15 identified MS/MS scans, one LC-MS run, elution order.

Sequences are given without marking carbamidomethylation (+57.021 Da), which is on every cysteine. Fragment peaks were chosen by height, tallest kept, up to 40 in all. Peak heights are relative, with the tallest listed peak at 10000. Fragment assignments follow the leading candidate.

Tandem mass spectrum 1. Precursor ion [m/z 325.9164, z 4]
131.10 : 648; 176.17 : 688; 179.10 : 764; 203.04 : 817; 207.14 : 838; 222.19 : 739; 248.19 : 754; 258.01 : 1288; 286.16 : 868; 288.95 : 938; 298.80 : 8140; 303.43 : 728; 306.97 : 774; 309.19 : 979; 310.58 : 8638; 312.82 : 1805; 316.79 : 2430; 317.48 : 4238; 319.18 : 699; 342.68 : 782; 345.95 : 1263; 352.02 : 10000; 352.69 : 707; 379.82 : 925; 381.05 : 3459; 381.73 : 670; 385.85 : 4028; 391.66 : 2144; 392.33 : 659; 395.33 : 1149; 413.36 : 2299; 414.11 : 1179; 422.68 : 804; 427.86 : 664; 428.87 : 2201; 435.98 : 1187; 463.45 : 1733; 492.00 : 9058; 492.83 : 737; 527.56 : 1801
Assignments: 207.14 [y3^2+] | 248.19 [b2] | 310.58 [b6^2+] | 319.18 [b3] | 352.02 [y10^3+] | 381.05 [y11^3+] | 385.85 [b11^3+] | 395.33 [b8^2+] | 413.36 [y3] | 463.45 [y8^2+] | 492.00 [y9^2+] | 527.56 [y10^2+]
Peptide call: CSAGSRAVVHEK (confidence 99%)
Molecular formula: C52H89N19O18S | Mass error: +0.9 ppm | Source protein: 1-pyrroline-5-carboxylate dehydrogenase 2 (putC, P94391)

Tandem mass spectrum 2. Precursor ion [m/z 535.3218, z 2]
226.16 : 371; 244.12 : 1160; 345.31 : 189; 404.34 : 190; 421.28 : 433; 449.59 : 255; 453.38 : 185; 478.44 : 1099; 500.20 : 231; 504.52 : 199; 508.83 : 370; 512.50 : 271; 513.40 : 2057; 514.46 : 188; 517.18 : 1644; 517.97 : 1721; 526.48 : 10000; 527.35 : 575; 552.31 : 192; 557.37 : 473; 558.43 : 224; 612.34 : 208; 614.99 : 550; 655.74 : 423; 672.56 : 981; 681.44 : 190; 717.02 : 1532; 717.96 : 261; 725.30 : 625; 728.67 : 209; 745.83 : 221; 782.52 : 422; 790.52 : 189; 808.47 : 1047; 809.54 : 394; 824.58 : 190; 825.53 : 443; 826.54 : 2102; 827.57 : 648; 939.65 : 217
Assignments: 226.16 [y2-H2O] | 244.12 [y2] | 345.31 [y3] | 513.40 [b4] | 514.46 [b4 isotope] | 526.48 [prec-H2O^2+] | 557.37 [y5] | 558.43 [y5 isotope] | 612.34 [b5] | 672.56 [y6] | 725.30 [b6] | 808.47 [b7-H2O] | 826.54 [b7] | 827.57 [b7 isotope]
Peptide call: QRLDVLTPK (confidence 99%)
Molecular formula: C47H84N14O14 | Mass error: -0.1 ppm | Source protein: Acetylglutamate kinase (argB, P68729)

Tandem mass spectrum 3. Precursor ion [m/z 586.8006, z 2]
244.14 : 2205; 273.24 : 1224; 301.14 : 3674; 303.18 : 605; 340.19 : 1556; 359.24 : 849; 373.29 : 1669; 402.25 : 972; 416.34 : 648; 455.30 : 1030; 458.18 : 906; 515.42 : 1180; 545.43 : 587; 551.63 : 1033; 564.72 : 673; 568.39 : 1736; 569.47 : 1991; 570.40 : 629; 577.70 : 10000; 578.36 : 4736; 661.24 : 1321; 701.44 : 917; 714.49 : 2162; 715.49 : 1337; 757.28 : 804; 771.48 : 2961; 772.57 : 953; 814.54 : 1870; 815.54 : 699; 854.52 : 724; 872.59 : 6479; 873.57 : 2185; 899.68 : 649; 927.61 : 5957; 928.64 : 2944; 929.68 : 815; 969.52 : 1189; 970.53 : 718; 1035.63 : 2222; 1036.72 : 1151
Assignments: 273.24 [a2] | 301.14 [b2] | 303.18 [y3] | 402.25 [b3] | 416.34 [y4] | 545.43 [y5] | 577.70 [prec-H2O^2+] | 757.28 [b6] | 771.48 [y7] | 772.57 [y7 isotope] | 854.52 [y8-H2O] | 872.59 [y8] | 873.57 [y8 isotope] | 969.52 [b8] | 970.53 [b8 isotope] | 1035.63 [y9] | 1036.72 [y9 isotope]
Peptide call: HYTPEELVGK (confidence 99%)
Molecular formula: C53H81N13O17 | Mass error: -0.6 ppm | Source protein: Methionine--tRNA ligase (metG, P37465)

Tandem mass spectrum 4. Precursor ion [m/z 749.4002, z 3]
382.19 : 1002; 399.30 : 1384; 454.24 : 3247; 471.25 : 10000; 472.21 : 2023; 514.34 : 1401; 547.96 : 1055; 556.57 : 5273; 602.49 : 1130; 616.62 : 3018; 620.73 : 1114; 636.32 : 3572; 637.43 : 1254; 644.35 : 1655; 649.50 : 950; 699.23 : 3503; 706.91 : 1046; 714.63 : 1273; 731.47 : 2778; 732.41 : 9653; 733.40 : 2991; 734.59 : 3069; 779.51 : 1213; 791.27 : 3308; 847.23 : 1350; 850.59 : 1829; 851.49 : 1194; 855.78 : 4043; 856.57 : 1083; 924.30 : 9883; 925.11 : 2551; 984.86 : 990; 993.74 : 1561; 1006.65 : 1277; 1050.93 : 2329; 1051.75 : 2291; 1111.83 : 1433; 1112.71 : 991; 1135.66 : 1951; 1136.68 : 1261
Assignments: 454.24 [b10^2+] | 556.57 [y10^2+] | 616.62 [y17^3+ or b13^2+] | 699.23 [y13^2+] | 706.91 [y20^3+] | 734.59 [y14^2+] | 779.51 [b8] | 791.27 [y15^2+] | 850.59 [b9] | 851.49 [b9 isotope] | 855.78 [y16^2+] | 924.30 [y17^2+] | 984.86 [b20-H2O^2+] | 993.74 [b20^2+] | 1006.65 [b11] | 1050.93 [b21^2+ or y20-H2O^2+] | 1111.83 [y10] | 1112.71 [y10 isotope] | 1135.66 [b12] | 1136.68 [b12 isotope]
Peptide call: AGATVHELAGVEPNPRVSTVNK (confidence 99%)
Molecular formula: C96H160N30O32 | Mass error: -1.2 ppm | Source protein: Probable NADH-dependent butanol dehydrogenase 1 (yugJ, O05239)

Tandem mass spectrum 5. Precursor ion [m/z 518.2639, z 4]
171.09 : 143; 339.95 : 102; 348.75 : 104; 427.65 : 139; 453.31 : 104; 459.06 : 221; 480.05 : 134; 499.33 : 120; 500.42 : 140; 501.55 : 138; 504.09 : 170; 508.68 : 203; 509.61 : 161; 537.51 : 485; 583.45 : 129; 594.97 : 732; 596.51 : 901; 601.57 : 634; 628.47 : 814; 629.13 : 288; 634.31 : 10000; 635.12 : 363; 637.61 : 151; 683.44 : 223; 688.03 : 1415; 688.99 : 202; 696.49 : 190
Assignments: 459.06 [y10^3+] | 537.51 [y8^2+] | 594.97 [y9^2+] | 596.51 [y14^3+] | 628.47 [y15-NH3^3+ or y15-H2O^3+] | 634.31 [y15^3+] | 688.03 [y10^2+]
Peptide call: GLIRAGQWDYERVTYDK (confidence 90%)
Molecular formula: C93H140N26O28 | Mass error: -3.2 ppm | Source protein: Uncharacterized protein YlbA (ylbA, O34743)

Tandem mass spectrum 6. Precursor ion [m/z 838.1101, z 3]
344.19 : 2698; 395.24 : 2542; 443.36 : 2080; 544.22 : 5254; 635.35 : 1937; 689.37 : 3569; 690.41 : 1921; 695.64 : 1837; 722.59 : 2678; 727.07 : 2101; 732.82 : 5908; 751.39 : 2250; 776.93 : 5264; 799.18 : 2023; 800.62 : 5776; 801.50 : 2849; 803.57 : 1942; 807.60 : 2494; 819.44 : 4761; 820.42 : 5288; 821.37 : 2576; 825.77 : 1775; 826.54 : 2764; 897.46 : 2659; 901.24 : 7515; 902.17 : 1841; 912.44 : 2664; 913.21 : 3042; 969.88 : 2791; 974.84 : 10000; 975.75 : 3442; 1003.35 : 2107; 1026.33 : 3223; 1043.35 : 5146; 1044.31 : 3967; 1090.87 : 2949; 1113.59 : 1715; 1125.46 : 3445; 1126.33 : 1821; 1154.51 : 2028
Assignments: 689.37 [y6] | 690.41 [y6 isotope] | 751.39 [y13^2+] | 776.93 [y20^3+] | 800.62 [y21^3+ or y14^2+] | 901.24 [y16^2+] | 912.44 [b8 or b16^2+] | 969.88 [b17^2+] | 974.84 [y17^2+] | 1026.33 [b18^2+] | 1043.35 [y18^2+] | 1090.87 [b19^2+]
Peptide call: LADQHFSLVINSRNLDNIESVK (confidence 90%)
Molecular formula: C109H178N32O36 | Mass error: +0.1 ppm | Source protein: NADPH-dependent reductase BacG (bacG, P39644)

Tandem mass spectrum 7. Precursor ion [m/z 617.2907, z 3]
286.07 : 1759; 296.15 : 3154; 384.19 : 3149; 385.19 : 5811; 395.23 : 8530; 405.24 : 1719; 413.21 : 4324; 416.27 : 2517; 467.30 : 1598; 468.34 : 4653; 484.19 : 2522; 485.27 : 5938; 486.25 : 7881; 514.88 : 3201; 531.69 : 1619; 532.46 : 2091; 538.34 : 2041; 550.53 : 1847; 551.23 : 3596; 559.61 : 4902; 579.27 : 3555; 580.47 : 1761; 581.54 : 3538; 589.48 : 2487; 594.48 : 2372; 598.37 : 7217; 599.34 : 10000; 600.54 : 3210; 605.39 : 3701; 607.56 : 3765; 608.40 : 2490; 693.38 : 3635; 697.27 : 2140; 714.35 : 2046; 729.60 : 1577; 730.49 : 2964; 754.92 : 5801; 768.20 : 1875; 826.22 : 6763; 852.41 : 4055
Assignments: 405.24 [y3-H2O] | 514.88 [b9^2+] | 551.23 [y4] | 579.27 [b10^2+] | 693.38 [y6] | 697.27 [b6] | 714.35 [b13^2+] | 852.41 [b15^2+]
Peptide call: IHEIGFSEDEAAQFEK (confidence 90%)
Molecular formula: C82H120N20O29 | Mass error: -1.5 ppm | Source protein: General stress protein 17M (yflT, P80241)

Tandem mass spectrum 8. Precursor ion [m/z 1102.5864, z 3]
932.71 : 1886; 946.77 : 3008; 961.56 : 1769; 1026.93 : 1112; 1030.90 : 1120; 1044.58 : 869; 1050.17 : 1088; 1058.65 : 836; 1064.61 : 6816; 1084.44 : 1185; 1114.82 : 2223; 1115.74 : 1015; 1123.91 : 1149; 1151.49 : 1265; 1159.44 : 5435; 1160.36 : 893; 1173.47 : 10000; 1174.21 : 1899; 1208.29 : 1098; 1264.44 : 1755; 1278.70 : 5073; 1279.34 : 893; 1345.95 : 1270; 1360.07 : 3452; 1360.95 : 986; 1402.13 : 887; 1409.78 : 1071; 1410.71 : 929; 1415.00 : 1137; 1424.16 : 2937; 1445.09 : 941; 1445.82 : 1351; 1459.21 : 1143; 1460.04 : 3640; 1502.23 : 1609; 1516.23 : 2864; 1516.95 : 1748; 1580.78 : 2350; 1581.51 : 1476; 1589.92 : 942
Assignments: 946.77 [b15^2+] | 961.56 [y8] | 1044.58 [b17^2+] | 1114.82 [b19-H2O^2+] | 1123.91 [b19^2+] | 1173.47 [b20^2+] | 1360.07 [b23^2+] | 1415.00 [b24-H2O^2+ or y13] | 1424.16 [b24^2+] | 1459.21 [b25^2+] | 1516.23 [b26^2+] | 1580.78 [b27^2+]
Peptide call: DIHTTREWIIRNCPVPVGTVPIYQALEK (confidence 90%)
Molecular formula: C149H237N41O42S | Mass error: -0.5 ppm | Source protein: Phosphomethylpyrimidine synthase (thiC, P45740)

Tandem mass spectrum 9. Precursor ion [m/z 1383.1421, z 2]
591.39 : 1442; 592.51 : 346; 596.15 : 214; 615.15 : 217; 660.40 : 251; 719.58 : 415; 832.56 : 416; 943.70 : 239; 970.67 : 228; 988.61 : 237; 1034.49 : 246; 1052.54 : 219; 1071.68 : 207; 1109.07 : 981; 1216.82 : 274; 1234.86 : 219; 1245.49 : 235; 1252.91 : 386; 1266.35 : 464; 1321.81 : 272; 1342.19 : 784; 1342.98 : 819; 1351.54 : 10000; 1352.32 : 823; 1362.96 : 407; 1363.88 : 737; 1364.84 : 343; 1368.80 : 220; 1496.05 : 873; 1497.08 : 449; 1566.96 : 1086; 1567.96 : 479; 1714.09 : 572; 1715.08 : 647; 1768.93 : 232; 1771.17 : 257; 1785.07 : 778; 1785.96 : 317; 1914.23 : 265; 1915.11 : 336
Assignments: 591.39 [y5] | 592.51 [y5 isotope] | 660.40 [b6-H2O] | 719.58 [y6] | 832.56 [y7] | 943.70 [y8-NH3] | 1034.49 [b10-H2O] | 1052.54 [b10] | 1234.86 [y10-H2O] | 1252.91 [y10] | 1266.35 [y22^2+] | 1362.96 [y11-H2O] | 1363.88 [y11-NH3] | 1364.84 [y11-NH3 isotope] | 1496.05 [y12] | 1497.08 [y12 isotope] | 1566.96 [y13] | 1567.96 [y13 isotope] | 1714.09 [y14] | 1715.08 [y14 isotope] | 1785.07 [y15] | 1785.96 [y15 isotope] | 1914.23 [y16] | 1915.11 [y16 isotope]
Peptide call: SM[Oxidation]WEGASSEAFADQYEQLKPSFIK (confidence 90%)
Molecular formula: C124H181N29O41S | Mass error: +0.2 ppm | Source protein: Protein YukE (yukE, C0SP85)

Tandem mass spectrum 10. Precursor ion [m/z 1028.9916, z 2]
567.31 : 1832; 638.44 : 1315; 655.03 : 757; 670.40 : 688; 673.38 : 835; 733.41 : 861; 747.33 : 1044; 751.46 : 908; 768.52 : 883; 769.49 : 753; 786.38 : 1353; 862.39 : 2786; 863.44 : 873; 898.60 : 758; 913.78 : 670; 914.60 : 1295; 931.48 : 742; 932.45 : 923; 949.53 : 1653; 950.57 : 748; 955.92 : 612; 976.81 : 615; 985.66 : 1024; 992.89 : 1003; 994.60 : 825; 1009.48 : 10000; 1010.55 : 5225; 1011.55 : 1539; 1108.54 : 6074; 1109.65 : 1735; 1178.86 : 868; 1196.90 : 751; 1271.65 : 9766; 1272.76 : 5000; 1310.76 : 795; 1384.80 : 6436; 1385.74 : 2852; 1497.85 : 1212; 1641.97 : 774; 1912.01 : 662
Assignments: 673.38 [b7] | 747.33 [y6] | 768.52 [b8-H2O] | 786.38 [b8] | 862.39 [y7] | 863.44 [y7 isotope] | 931.48 [b9-H2O] | 932.45 [b9-NH3] | 949.53 [b9] | 950.57 [b9 isotope] | 1009.48 [y8] | 1010.55 [y8 isotope] | 1108.54 [y9] | 1109.65 [y9 isotope] | 1271.65 [y10] | 1272.76 [y10 isotope] | 1310.76 [b12] | 1384.80 [y11] | 1385.74 [y11 isotope] | 1497.85 [y12] | 1641.97 [y14]
Peptide call: VNDSGSIIYVFDNEEDIK (confidence 90%)
Molecular formula: C90H137N21O34 | Mass error: +2.4 ppm | Source protein: SPbeta prophage-derived uncharacterized lipoprotein YonS (yonS, O31942)

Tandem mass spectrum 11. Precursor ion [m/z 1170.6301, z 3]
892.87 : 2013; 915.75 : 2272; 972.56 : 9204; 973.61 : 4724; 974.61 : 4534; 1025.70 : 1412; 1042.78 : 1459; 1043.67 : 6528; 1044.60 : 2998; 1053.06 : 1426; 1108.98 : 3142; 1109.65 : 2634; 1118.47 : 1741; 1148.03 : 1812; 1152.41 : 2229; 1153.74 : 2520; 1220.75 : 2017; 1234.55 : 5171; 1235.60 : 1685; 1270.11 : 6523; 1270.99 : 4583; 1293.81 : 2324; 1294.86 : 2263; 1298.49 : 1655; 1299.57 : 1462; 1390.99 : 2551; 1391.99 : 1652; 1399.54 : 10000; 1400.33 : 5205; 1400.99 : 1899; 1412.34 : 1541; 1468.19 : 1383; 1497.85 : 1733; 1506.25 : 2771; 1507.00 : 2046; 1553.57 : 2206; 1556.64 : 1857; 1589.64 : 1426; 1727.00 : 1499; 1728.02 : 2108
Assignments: 892.87 [y17^2+] | 915.75 [y9] | 972.56 [y10] | 973.61 [y10 isotope] | 1025.70 [y11-H2O] | 1043.67 [y11] | 1044.60 [y11 isotope] | 1108.98 [b21^2+] | 1234.55 [b23^2+] | 1270.11 [b24^2+] | 1293.81 [y13] | 1294.86 [y13 isotope] | 1298.49 [b25^2+] | 1399.54 [y27^2+] | 1468.19 [b28^2+] | 1506.25 [y29^2+] | 1556.64 [y30^2+] | 1727.00 [b17]
Peptide call: ALTITNVPGSTLSREADYTLLLHAGPEIAVASTK (confidence 90%)
Molecular formula: C155H257N41O51 | Mass error: -2.6 ppm | Source protein: Glutamine--fructose-6-phosphate aminotransferase [isomerizing] (glmS, P0CI73)

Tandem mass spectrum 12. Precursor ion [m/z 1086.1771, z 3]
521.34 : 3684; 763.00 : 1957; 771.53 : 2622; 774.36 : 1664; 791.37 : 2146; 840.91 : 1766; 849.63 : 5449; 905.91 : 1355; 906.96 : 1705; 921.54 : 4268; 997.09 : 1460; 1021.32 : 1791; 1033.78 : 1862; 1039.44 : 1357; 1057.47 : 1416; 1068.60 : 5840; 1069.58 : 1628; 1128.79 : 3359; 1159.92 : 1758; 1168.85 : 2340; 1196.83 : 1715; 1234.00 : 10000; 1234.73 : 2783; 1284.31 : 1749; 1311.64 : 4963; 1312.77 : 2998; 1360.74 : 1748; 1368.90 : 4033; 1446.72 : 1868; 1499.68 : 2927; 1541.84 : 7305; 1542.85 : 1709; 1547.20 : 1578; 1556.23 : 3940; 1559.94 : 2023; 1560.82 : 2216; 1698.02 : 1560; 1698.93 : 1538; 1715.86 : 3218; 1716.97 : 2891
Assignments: 521.34 [y4] | 771.53 [y13^2+ or b14-H2O^2+] | 774.36 [b7-NH3] | 791.37 [b7] | 849.63 [y15^2+] | 905.91 [y16^2+] | 921.54 [y8] | 1068.60 [y9] | 1069.58 [y9 isotope] | 1128.79 [y20^2+] | 1168.85 [b21^2+] | 1196.83 [y10] | 1234.00 [y22^2+] | 1284.31 [y23^2+] | 1311.64 [y11] | 1312.77 [y11 isotope] | 1360.74 [y25-H2O^2+] | 1368.90 [b25^2+] | 1446.72 [b13] | 1541.84 [y13] | 1542.85 [y13 isotope] | 1715.86 [b16] | 1716.97 [b16 isotope]
Peptide call: EIFEGNTPLSENDIGVTEDQFDDAVNFLK (confidence 90%)
Molecular formula: C143H214N34O53 | Mass error: -0.0 ppm | Source protein: Uncharacterized protein YjcQ (yjcQ, O31639)

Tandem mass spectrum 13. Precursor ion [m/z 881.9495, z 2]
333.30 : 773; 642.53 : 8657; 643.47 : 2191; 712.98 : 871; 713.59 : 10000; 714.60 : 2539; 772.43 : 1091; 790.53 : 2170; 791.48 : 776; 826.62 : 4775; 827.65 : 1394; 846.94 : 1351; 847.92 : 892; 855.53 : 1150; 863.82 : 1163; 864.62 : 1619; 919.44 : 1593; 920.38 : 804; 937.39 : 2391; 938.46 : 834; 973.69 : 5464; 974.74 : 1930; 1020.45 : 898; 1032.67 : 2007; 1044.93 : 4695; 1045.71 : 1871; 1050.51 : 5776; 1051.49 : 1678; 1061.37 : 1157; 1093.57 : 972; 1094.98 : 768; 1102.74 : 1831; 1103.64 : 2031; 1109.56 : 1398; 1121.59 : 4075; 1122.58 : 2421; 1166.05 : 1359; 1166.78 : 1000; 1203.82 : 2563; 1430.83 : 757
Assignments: 333.30 [y3] | 642.53 [y6] | 643.47 [y6 isotope] | 713.59 [y7] | 714.60 [y7 isotope] | 772.43 [b6-H2O] | 790.53 [b6] | 791.48 [b6 isotope] | 826.62 [y8] | 827.65 [y8 isotope] | 919.44 [b7-H2O] | 920.38 [b7-H2O isotope] | 937.39 [b7] | 938.46 [b7 isotope] | 973.69 [y9] | 974.74 [y9 isotope] | 1050.51 [b8] | 1051.49 [b8 isotope] | 1093.57 [a9] | 1102.74 [y10] | 1103.64 [b9-H2O] | 1121.59 [b9] | 1122.58 [b9 isotope] | 1203.82 [y11] | 1430.83 [b12]
Peptide call: EDWETEFLAPVLSVK (confidence 99%)
Molecular formula: C82H123N17O26 | Mass error: +1.1 ppm | Source protein: Gamma-glutamyl phosphate reductase (proA, P39821)

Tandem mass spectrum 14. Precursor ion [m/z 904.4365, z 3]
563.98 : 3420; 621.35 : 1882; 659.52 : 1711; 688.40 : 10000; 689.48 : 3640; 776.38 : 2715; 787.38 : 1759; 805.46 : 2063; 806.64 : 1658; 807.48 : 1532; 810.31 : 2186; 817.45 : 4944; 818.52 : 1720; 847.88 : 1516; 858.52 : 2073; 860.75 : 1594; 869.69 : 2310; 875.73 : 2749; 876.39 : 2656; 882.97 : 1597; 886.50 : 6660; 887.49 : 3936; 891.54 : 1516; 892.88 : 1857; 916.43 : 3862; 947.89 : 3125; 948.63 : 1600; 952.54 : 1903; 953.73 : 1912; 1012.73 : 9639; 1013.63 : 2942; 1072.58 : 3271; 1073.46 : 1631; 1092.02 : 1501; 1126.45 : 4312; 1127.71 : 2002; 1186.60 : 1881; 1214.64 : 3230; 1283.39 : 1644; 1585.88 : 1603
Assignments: 563.98 [y10^2+] | 688.40 [y6] | 689.48 [y6 isotope] | 787.38 [b7-H2O] | 805.46 [b7] | 817.45 [y7] | 818.52 [y7 isotope] | 916.43 [y8] | 947.89 [b17^2+] | 952.54 [b8] | 1012.73 [b18^2+] | 1126.45 [y10] | 1186.60 [a10] | 1214.64 [b10] | 1585.88 [b14]
Peptide call: EFGEDQVFDFSLGNPIVEPPEAFK (confidence 90%)
Molecular formula: C126H179N27O40 | Mass error: +2.7 ppm | Source protein: Putative aspartate aminotransferase YhdR (yhdR, O07587)

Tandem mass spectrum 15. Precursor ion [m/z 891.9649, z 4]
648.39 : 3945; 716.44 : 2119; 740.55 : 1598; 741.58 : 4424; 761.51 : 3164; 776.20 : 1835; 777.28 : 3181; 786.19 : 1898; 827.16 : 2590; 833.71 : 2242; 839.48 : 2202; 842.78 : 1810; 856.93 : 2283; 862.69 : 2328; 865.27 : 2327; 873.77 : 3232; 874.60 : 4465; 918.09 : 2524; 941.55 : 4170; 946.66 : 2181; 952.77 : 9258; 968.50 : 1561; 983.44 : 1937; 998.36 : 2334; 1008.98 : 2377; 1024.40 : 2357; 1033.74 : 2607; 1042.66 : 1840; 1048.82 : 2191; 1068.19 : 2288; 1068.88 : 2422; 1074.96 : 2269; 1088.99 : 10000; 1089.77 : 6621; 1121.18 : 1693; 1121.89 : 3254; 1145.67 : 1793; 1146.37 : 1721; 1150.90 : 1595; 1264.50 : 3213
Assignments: 741.58 [y14^2+] | 761.51 [y7] | 786.19 [b15^2+] | 842.78 [b16^2+] | 941.55 [y18^2+] | 946.66 [y9] | 998.36 [y19^2+ or b19-H2O^2+] | 1033.74 [b20-H2O^2+] | 1042.66 [b20^2+] | 1048.82 [y20^2+] | 1088.99 [y31^3+]
Peptide call: TSIETIRAALDQGITLIDTAPAYGFGQSEEIVGK (confidence 90%)
Molecular formula: C157H254N40O54 | Mass error: -1.5 ppm | Source protein: Aldo-keto reductase YhdN (yhdN, P80874)

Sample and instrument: The sample was sourced from Bacillus subtilis subsp. subtilis str. 168. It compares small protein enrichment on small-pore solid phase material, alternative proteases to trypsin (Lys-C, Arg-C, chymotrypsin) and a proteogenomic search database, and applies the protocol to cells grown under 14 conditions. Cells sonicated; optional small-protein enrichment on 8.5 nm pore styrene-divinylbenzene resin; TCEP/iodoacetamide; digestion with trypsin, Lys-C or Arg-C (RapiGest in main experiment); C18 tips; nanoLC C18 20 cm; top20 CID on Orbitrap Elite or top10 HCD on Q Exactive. Conditions of this sample: strain: 168 trp+; material: cells (intracellular proteins); extract: Lys-C digest; method: LTQ Orbitrap Elite, CID. The sample was digested using trypsin. The method of fragmentation was CID. Low-resolution MS/MS; allow 0.5 m/z on fragment masses.